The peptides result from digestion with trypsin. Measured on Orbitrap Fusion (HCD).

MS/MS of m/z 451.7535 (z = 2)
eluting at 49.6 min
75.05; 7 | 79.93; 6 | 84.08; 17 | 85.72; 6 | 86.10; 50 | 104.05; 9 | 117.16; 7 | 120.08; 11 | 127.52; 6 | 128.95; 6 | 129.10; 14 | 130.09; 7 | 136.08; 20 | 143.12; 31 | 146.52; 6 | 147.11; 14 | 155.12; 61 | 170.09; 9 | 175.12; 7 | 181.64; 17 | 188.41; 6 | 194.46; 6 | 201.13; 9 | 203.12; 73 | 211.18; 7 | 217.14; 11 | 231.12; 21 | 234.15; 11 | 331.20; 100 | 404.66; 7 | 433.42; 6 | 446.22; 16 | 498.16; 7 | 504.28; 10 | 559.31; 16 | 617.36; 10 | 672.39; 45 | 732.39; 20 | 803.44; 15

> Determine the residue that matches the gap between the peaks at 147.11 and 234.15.
The two peaks differ by 87.04; this matches serine (S), residue mass 87.03.

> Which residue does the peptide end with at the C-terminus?
K, lysine.

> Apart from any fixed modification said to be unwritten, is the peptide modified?
No, none.

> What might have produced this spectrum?
VMILDPSK
Confidence: very high

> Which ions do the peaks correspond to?
| m/z | ion |
|---|---|
| 147.11 | y1 +K |
| 234.15 | y2 +S |
| 331.20 | y3 +P |
| 446.22 | y4 +D |
| 559.31 | y5 +L |
| 672.39 | y6 +I |
| 231.12 | b2 +VM |
| 129.10 | y1-18 |
| 130.09 | y1-17 |
| 203.12 | a2 |
| 84.08 | imm(K-17) |
| 86.10 | imm(L/I) |
| 104.05 | imm(M) |

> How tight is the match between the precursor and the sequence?
That is an error of -2.0 ppm, since the calculated m/z is 451.7544.

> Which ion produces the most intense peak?
That's y3 at m/z 331.20, in other words the last 3 residues (PSK), charge 1+.

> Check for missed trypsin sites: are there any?
There are none.

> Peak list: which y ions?
y1, y2, y3, y4, y5 and y6.